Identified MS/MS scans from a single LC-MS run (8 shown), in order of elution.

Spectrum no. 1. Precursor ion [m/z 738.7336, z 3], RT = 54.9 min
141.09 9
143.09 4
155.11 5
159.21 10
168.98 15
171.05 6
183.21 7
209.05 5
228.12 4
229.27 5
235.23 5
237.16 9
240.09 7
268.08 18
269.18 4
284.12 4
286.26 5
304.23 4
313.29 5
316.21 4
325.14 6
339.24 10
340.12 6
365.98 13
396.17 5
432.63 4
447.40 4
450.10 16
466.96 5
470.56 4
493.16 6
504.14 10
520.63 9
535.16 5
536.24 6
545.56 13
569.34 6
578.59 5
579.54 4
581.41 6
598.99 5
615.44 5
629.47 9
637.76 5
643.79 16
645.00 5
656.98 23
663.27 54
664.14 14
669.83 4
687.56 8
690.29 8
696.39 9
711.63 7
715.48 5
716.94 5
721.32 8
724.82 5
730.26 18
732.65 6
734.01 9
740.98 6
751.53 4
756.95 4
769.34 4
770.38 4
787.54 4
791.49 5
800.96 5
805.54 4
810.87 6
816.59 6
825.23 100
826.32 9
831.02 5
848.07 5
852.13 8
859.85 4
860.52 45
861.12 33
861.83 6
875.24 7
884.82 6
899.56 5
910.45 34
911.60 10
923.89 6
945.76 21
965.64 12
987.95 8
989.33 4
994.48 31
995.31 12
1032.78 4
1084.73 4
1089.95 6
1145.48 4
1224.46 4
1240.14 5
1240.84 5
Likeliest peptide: GAVPAVAPERPISAPAPSIEER
Confidence: high, 99%
Formula: C97H160N28O31 | Precursor mass error: -0.7 ppm | From protein: DUF2339 domain-containing protein (KEC54_23530, A0AAX3WD99) | Neutral mass: 2213.179 Da
Peak annotations: 304.23 = y2 | 730.26 = y6 | 365.98 = y6^2+ | 450.10 = y8^2+ | 825.23 = y15^2+ | 860.52 = y16^2+ | 910.45 = y17^2+ | 945.76 = y18^2+ | 994.48 = y19^2+ | 696.39 = y20^3+ | 228.12 = b3 | 325.14 = b4 | 396.17 = b5 | 791.49 = b17^2+ | 734.01 = b16-H2O^2+ | 663.27 = b8 or y19^3+

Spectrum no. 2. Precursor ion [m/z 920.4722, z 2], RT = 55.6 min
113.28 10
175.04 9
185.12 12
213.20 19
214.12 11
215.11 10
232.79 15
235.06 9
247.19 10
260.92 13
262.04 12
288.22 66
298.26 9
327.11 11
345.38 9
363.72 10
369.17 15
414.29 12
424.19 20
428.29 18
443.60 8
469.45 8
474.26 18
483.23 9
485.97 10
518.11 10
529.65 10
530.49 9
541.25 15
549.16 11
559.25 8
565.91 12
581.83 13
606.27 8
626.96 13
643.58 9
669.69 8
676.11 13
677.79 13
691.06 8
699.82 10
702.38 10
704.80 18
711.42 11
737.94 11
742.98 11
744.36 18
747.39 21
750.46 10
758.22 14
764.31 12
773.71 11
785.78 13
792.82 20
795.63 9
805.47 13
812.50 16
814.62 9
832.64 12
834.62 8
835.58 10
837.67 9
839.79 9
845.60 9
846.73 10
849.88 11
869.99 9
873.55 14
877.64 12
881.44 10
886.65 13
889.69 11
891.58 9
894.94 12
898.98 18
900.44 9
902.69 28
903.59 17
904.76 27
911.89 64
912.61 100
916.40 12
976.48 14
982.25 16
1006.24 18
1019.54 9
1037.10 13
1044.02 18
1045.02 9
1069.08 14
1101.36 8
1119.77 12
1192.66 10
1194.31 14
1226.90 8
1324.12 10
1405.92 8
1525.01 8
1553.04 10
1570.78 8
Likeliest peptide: RDYIQAVQAYNTEIR
Confidence: high, 98%
Formula: C80H126N24O26 | Precursor mass error: +1.3 ppm | Neutral mass: 1838.930 Da
Peak annotations: 175.04 = y1 | 288.22 = y2 | 518.11 = y4 | 1405.92 = y12 | 747.39 = b6 | 976.48 = y8-H2O | 911.89 = precursor-H2O^2+

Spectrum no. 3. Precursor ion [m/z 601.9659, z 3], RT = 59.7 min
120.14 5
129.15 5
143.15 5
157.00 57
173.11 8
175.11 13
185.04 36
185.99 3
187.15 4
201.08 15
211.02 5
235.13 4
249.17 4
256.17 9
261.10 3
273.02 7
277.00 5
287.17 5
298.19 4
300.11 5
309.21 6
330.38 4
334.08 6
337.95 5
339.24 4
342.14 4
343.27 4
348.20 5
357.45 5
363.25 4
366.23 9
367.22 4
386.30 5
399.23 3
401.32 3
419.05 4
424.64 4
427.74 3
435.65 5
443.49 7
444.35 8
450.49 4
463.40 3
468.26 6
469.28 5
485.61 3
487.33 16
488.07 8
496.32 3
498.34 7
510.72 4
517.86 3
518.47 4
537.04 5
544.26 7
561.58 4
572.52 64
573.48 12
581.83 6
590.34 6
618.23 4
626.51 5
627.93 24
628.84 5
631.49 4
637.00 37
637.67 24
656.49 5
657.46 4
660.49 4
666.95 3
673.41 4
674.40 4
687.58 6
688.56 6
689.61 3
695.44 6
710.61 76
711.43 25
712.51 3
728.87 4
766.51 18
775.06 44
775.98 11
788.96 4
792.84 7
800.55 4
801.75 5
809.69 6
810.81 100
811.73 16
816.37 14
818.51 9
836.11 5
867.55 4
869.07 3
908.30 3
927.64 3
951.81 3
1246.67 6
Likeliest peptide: ALAEFEGLSPDEVRDR
Confidence: high, 99%
Formula: C77H122N22O28 | Precursor mass error: -2.2 ppm | From protein: Acetyl-coenzyme A carboxylase carboxyl transferase subunit alpha (accA, A0A1S1P006) | Neutral mass: 1802.876 Da
Peak annotations: 175.11 = y1 | 487.33 = y8^2+ | 572.52 = y10^2+ | 637.00 = y11^2+ | 710.61 = y12^2+ | 775.06 = y13^2+ | 810.81 = y14^2+ | 185.04 = b2 | 256.17 = b3 | 627.93 = y11-H2O^2+ | 157.00 = a2 or y1-H2O | 120.14 = imm F

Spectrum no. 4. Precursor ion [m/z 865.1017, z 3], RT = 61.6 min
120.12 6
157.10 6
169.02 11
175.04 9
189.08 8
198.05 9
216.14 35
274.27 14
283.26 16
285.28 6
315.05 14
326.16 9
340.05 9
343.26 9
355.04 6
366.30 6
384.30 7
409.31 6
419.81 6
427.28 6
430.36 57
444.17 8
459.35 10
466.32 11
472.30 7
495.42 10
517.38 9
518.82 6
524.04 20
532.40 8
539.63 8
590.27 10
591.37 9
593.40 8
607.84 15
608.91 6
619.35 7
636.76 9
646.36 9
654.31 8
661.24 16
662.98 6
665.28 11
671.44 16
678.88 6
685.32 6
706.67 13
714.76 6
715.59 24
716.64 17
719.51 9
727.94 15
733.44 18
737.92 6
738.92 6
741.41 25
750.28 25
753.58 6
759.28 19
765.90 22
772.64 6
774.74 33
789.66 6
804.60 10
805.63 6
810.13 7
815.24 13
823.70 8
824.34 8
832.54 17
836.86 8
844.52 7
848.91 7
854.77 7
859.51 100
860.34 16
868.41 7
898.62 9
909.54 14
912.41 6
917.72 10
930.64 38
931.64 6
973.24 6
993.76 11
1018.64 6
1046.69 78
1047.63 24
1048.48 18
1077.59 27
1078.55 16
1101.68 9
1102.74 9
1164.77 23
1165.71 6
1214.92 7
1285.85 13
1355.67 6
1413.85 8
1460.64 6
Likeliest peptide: TLIHPNQLEPANTSFAPTEEEVR
Confidence: high, 99%
Formula: C113H177N31O39 | Precursor mass error: +0.5 ppm | From protein: CoA ester lyase (BK022_19255, A0A1S1P2F1) | Neutral mass: 2592.283 Da
Peak annotations: 175.04 = y1 | 274.27 = y2 | 532.40 = y4 | 661.24 = y5 | 859.51 = y7 | 430.36 = y7^2+ | 930.64 = y8 | 1077.59 = y9 | 1164.77 = y10 | 774.74 = y14^2+ | 804.60 = b7 | 917.72 = b8 | 459.35 = b8^2+ | 1046.69 = b9 | 524.04 = b9^2+ | 1214.92 = b11 | 607.84 = b11^2+ | 665.28 = b12^2+ | 715.59 = b13^2+ | 759.28 = b14^2+ | 832.54 = b15^2+ | 706.67 = b13-H2O^2+ | 823.70 = b15-H2O^2+ | 1018.64 = a9 | 120.12 = imm F | 805.63 = b7 13C | 860.34 = y7 13C | 931.64 = y8 13C | 1047.63 = b9 13C | 1078.55 = y9 13C | 1165.71 = y10 13C

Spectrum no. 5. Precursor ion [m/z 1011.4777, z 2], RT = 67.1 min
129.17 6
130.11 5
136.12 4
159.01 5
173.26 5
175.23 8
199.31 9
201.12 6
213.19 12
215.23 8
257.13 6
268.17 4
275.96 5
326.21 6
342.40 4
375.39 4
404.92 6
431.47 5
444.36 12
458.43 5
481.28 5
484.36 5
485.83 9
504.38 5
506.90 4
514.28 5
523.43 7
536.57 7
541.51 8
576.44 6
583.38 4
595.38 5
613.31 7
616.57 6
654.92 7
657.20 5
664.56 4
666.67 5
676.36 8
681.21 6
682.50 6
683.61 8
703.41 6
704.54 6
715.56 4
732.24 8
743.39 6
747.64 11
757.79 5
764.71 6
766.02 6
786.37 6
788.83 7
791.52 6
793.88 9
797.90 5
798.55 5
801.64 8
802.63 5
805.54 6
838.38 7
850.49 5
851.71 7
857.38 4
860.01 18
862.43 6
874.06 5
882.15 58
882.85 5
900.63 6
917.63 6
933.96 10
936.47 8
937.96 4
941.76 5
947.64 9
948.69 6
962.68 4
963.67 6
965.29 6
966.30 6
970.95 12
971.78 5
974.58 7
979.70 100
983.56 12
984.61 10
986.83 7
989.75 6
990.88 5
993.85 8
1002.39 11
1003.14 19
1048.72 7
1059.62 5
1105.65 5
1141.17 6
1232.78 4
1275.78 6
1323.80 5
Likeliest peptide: KMPDLNC[Carbamidomethyl]DSVDAAVAM[Oxidation]IR
Confidence: high, 99%
Formula: C82H140N24O29S3 | Precursor mass error: +1.4 ppm | From protein: Large ribosomal subunit protein uL11 (rplK, A9W8M0) | Neutral mass: 2020.941 Da
Peak annotations: 175.23 = y1 | 676.36 = y6 | 747.64 = y7 | 862.43 = y8 | 1048.72 = y10 | 1323.80 = y12 | 882.15 = y16^2+ | 947.64 = y17^2+ | 974.58 = b8 | 682.50 = b6-NH3 | 444.36 = a4 | 1002.39 = precursor-H2O^2+

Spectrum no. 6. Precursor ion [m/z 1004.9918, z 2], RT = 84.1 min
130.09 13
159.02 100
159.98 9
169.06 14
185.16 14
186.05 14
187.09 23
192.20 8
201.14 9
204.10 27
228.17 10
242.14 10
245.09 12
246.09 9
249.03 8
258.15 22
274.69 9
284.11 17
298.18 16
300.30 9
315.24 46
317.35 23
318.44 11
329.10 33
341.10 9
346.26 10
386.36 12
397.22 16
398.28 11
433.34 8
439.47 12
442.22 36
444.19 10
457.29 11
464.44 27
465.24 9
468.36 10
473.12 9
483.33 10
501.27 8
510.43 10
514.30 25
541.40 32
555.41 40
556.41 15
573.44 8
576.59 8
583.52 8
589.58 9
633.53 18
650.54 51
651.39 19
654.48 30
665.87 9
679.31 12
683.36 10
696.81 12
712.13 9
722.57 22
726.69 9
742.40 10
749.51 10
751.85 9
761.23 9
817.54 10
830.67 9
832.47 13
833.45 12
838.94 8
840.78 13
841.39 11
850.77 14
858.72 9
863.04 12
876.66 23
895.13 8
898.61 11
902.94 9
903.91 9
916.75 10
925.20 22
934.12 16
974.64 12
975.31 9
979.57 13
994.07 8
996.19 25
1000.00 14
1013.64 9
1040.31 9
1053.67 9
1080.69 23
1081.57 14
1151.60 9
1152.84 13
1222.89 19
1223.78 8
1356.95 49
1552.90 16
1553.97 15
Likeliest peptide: AAWQGSGEAATETVWFGIK
Confidence: high, 99%
Formula: C92H133N23O28 | Precursor mass error: +0.0 ppm | From protein: Alanine--tRNA ligase (alaS, A9W5Y4) | Neutral mass: 2007.969 Da
Peak annotations: 317.35 = y3 | 464.44 = y4 | 650.54 = y5 | 749.51 = y6 | 850.77 = y7 | 979.57 = y8 | 1080.69 = y9 | 1151.60 = y10 | 576.59 = y10^2+ | 1222.89 = y11 | 1552.90 = y15 | 934.12 = y17^2+ | 329.10 = b3 | 457.29 = b4 | 514.30 = b5 | 300.30 = y3-NH3 | 583.52 = b6-H2O | 1013.64 = b11-NH3 | 573.44 = a6 | 841.39 = b9-NH3 or y16^2+ | 996.19 = precursor-H2O^2+ | 159.02 = imm W | 651.39 = y5 13C | 1081.57 = y9 13C | 1223.78 = y11 13C | 1553.97 = y15 13C

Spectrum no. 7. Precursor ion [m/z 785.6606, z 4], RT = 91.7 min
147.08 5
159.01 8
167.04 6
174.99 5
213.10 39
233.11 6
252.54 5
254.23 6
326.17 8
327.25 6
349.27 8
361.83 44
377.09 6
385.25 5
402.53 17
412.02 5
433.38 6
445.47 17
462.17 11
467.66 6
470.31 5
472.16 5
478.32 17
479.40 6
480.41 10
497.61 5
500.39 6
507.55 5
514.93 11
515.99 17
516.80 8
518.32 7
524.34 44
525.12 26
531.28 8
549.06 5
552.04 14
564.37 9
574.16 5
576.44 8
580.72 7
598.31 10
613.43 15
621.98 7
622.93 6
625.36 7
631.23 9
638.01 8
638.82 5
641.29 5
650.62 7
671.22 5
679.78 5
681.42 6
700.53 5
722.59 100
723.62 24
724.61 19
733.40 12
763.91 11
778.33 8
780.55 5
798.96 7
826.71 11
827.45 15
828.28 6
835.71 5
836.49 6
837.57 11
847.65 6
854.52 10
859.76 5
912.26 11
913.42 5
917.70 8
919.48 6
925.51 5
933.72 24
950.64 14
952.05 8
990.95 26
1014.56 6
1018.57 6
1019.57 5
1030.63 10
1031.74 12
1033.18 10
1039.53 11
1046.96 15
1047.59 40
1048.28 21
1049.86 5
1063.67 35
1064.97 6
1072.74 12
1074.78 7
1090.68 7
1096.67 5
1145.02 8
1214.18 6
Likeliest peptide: ASLALEHDLLPPSLHAAELNPDIPFEAMK
Confidence: fairly high, 90%
Formula: C142H223N35O43S | Precursor mass error: +2.3 ppm | Neutral mass: 3138.613 Da
Peak annotations: 349.27 = y3 | 478.32 = y4 | 625.36 = y5 | 835.71 = y7 | 1047.59 = y9 | 524.34 = y9^2+ | 638.01 = y11^2+ | 990.95 = y18^2+ | 837.57 = b8 | 1063.67 = b10 | 361.83 = b7^2+ or y6^2+ | 722.59 = b7 or y6 | 950.64 = y8 or b9 | 479.40 = y4 13C

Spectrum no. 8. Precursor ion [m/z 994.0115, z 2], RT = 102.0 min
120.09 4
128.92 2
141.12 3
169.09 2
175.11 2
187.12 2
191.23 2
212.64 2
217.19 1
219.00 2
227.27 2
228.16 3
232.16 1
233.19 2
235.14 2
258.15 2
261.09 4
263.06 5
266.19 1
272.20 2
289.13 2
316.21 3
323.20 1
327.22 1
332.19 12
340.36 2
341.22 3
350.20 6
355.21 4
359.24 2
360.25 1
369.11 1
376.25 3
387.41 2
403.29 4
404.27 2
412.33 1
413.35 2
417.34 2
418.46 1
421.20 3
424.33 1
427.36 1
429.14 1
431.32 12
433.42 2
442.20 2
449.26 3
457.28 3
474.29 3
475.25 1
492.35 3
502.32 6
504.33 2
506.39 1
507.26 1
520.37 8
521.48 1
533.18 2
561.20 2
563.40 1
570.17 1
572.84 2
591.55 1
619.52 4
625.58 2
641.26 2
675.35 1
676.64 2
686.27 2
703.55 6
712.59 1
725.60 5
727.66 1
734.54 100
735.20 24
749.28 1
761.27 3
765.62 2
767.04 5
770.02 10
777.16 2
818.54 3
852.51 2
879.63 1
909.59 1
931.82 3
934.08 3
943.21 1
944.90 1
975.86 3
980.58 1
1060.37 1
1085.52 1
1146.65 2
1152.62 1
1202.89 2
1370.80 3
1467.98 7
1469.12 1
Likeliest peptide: DFSVAPPAGTLLDGLETAGR
Confidence: high, 99%
Formula: C87H139N23O30 | Precursor mass error: +1.3 ppm | From protein: Phosphopentomutase (deoB, A9W427) | Neutral mass: 1986.008 Da
Peak annotations: 703.55 = y7 | 818.54 = y8 | 1370.80 = y14 | 1467.98 = y15 | 734.54 = y15^2+ | 770.02 = y16^2+ | 263.06 = b2 | 350.20 = b3 | 449.26 = b4 | 520.37 = b5 | 387.41 = y4-NH3 | 332.19 = b3-H2O | 431.32 = b4-H2O | 502.32 = b5-H2O | 235.14 = a2 | 421.20 = a4 | 492.35 = a5 | 120.09 = imm F | 521.48 = b5 13C | 1469.12 = y15 13C

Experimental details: The sample derives from Methylorubrum extorquens PA1. The protein sample was treated with trypsin for digestion. The peptide ions were fragmented by HCD; the mass spectrometer was Orbitrap Fusion. Fragment masses are of low resolution, good to about 0.5 m/z.